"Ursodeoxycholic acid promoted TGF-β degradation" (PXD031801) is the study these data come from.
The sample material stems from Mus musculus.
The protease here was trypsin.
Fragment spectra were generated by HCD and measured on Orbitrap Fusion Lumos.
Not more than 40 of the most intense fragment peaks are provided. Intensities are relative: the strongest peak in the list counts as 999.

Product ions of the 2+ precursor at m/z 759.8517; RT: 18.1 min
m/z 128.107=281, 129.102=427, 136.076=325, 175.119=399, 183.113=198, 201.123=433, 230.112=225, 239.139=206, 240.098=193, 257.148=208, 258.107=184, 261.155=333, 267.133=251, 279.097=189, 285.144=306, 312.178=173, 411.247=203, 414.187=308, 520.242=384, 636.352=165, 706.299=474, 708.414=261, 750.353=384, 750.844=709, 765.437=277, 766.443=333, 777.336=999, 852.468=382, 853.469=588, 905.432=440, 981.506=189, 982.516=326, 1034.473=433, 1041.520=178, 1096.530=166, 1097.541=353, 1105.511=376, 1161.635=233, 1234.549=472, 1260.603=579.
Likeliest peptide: (ac)-LEEAEKAADESER
Confidence in the match: leaning, 80%
Precursor neutral mass: 1517.689 Da
Matched peaks:
y7 777.34
parent-H2O++ 750.84
y6 706.30
y11 1234.55
y8 905.43
y9 1034.47
y1 175.12
y10 1105.51
b3 414.19
b2 285.14
a1 128.11
b2-H2O 267.13
a2 257.15
internal AAD 258.11